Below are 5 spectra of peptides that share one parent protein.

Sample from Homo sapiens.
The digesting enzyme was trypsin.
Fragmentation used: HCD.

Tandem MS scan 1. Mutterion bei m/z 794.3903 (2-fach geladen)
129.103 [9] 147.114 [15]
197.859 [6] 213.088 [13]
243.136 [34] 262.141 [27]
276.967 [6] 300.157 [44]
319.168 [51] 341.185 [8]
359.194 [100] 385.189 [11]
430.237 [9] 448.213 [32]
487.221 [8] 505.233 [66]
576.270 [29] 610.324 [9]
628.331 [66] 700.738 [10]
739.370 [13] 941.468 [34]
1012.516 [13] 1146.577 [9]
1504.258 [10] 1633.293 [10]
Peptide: (+42.01)-YLEGAAGQQPTAPDK
Posterior probability: 99%
Explained peaks:
129.103,y1-H2O
147.114,y1
213.088,PD internal
243.136,LE internal
262.141,y2
300.157,LEG internal
319.168,b2
341.185,y3-H2O
359.194,y3
430.237,y4
448.213,b3
487.221,b4-H2O
505.233,b4
576.270,b5
610.324,y6-H2O
628.331,y6
739.370,y7-NH3
941.468,y9
1012.516,y10

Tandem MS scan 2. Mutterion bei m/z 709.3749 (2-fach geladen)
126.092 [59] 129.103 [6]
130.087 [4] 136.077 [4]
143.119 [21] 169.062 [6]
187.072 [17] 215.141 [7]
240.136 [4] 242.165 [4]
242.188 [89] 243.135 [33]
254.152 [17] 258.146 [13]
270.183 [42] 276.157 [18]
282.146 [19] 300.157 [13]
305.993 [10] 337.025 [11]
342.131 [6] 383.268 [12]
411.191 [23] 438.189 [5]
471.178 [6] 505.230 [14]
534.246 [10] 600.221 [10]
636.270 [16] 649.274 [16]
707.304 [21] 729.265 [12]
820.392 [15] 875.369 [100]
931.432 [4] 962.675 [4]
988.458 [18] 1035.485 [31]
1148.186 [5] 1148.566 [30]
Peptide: (+42.01)-KVISQIAMNDEK
Posterior probability: 85%
Alternative assignments: K(+42.01)VISQIAMNDEK, probability 10%
Too few site-determining ions to place the modification firmly.
Explained peaks (first sequence):
129.103,y1-H2O
130.087,y1-NH3
143.119,a1
242.188,a2
258.146,y2-H2O
270.183,b2
276.157,y2
383.268,b3
505.230,y4
636.270,y5
707.304,y6
820.392,y7
931.432,y8-NH3
1035.485,y9
1148.566,y10

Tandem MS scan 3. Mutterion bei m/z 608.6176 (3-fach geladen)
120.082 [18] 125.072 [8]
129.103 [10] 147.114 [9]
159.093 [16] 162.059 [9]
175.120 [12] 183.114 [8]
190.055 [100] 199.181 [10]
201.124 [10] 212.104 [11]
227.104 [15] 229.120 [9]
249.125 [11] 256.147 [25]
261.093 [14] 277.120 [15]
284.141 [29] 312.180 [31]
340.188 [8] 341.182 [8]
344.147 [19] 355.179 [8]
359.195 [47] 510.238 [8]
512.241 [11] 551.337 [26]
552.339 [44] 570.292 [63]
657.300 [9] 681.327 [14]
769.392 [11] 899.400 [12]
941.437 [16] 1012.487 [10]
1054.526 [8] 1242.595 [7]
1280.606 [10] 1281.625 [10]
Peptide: (+42.01)-M(+15.99)APWPELGDAQPNPDK
Posterior probability: 99%
Explained peaks:
129.103,y1-H2O
147.114,y1
159.093,Imm-W
162.059,a1
190.055,b1
212.104,PN internal
227.104,PE internal
256.147,PW-CO internal
261.093,b2
284.141,PW internal
340.188,PEL internal
341.182,y3-H2O
355.179,APW internal
359.195,y3
510.238,PWPE internal
512.241,PELGD internal
570.292,y5
681.327,y6-NH3
769.392,y7
941.437,y9
1054.526,y10

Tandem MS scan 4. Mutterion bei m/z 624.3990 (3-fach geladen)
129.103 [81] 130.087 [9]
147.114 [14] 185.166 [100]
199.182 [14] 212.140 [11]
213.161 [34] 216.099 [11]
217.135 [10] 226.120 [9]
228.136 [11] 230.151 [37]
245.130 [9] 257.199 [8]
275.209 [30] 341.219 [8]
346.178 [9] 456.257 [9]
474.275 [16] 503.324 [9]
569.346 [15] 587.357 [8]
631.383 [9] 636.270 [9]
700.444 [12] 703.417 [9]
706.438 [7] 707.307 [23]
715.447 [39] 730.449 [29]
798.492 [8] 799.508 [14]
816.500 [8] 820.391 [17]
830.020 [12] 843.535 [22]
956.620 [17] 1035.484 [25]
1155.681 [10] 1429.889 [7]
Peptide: VITKPFTKLIVQLDKK
Posterior probability: 99%
Explained peaks:
129.103,y1-H2O
130.087,y1-NH3
147.114,y1
185.166,a2
212.140,TK-H2O internal
213.161,b2
217.135,PF-CO internal
228.136,VQ internal
230.151,TK internal
245.130,PF internal
257.199,y2-H2O
275.209,y2
341.219,IVQ internal
346.178,PFT internal
474.275,TKPF internal
503.324,y4
587.357,PFTKL internal
631.383,y5
700.444,PFTKLI internal
706.438,y12-H2O++
715.447,y12++
730.449,y6
830.020,y14++
843.535,y7
956.620,y8
1429.889,y12

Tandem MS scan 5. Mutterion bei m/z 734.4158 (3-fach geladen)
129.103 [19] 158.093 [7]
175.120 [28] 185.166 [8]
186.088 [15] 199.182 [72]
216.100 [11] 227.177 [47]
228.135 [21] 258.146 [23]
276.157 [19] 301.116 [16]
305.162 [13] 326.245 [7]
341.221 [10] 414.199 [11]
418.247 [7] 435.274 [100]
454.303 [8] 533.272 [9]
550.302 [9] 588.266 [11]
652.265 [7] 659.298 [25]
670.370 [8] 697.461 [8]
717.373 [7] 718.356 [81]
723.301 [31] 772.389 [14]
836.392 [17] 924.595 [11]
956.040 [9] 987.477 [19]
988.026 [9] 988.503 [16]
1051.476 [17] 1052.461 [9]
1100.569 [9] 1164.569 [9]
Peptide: LIVQLDKKVISQIAM(+15.99)NDEK
Posterior probability: 99%
Explained peaks:
129.103,y1-H2O
199.182,a2
227.177,b2
258.146,y2-H2O
276.157,y2
326.245,b3
341.221,IVQ internal
454.303,b4
588.266,y5-CH4SO
652.265,y5
659.298,y6-CH4SO
723.301,y6
772.389,y7-CH4SO
836.392,y7
956.040,y17-CH4SO++
987.477,y9-CH4SO
988.026,y17++
1051.476,y9
1100.569,y10-CH4SO
1164.569,y10

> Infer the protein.
Sodium-dependent phosphate transport protein 2B (SLC34A2, O95436).

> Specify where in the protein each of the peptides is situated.
MAPWPELGDAQPNPDK (1-16), YLEGAAGQQPTAPDK (17-31), VITKPFTKLIVQLDKK (266-281), LIVQLDKKVISQIAMNDEK (274-292), KVISQIAMNDEK (281-292).

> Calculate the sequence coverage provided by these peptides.
That is 58 of 690 residues, so 8%.